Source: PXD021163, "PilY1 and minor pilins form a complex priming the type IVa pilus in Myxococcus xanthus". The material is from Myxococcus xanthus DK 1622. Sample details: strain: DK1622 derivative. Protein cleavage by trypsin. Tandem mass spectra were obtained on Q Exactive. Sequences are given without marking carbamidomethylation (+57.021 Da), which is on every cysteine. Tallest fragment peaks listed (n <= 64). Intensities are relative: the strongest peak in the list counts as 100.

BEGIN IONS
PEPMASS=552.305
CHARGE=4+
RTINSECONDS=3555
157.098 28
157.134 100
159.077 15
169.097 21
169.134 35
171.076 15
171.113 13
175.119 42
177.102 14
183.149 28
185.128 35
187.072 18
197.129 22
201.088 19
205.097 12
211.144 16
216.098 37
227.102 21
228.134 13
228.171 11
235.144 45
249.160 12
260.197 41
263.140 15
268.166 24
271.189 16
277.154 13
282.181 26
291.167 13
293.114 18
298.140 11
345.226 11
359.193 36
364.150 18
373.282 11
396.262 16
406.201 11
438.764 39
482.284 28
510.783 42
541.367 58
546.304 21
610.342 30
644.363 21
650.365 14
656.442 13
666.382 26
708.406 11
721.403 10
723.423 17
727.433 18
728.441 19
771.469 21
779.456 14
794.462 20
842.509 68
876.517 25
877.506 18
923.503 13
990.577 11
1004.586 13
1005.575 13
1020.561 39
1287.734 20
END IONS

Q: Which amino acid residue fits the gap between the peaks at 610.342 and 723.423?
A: Observed 113.081, residue mass 113.084, matched to leucine or isoleucine (L/I).

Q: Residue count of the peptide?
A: 21 residues long.

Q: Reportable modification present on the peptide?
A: No, none to report.

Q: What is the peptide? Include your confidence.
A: SGAAEYLVKPVAPEALQHAVR, probability 99%

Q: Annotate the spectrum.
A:
175.12 → y1 +R
345.23 → y3 +AV
482.28 → y4 +H
610.34 → y5 +Q
723.42 → y6 +L
794.46 → y7 +A
923.50 → y8 +E
1020.56 → y9 +P
510.78 → y9^2+
546.30 → y10^2+ +A
644.36 → y12^2+ +PV
708.41 → y13^2+ +K
216.10 → b3 +SGA
268.17 → internal-PVA
298.14 → internal-APE
364.15 → internal-AEY
396.26 → internal-KPVA
406.20 → internal-EYL

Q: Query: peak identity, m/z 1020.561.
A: The signal at m/z 1020.561 is annotated y9: the last 9 residues (PEALQHAVR), charge 1+.

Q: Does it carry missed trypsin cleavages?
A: No.